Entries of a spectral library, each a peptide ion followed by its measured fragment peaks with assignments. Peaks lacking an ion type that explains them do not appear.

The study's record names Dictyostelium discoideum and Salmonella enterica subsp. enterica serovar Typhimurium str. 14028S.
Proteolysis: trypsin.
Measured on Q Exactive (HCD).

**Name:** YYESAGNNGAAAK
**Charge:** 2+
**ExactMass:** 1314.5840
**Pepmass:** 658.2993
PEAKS
129.102;110 "y1-H2O+"
136.075;999 "Imm-Y"
147.112;107 "y1+"
200.138;38 "y2-H2O+"
218.150;32 "y2+"
293.112;50 "int YE"
299.138;900 "a2+"
327.135;253 "b2+"
417.244;44 "y5+"
649.791;39 "prec-NH3++"
702.353;232 "y8+"
773.385;173 "y9+"
860.423;304 "y10+"
971.452;44 "y11-H2O+"
989.463;364 "y11+"
Confidence in the match: 99%

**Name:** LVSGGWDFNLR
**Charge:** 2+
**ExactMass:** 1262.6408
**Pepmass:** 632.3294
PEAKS
120.081;238 "Imm-F"
159.090;109 "Imm-W"
175.119;165 "y1+"
185.164;999 "a2+"
213.159;250 "b2+"
549.311;189 "y4+"
664.337;218 "y5+"
850.430;224 "y6+"
907.433;67 "y7+"
964.462;202 "y8+"
1051.491;962 "y9+"
Confidence in the match: 99%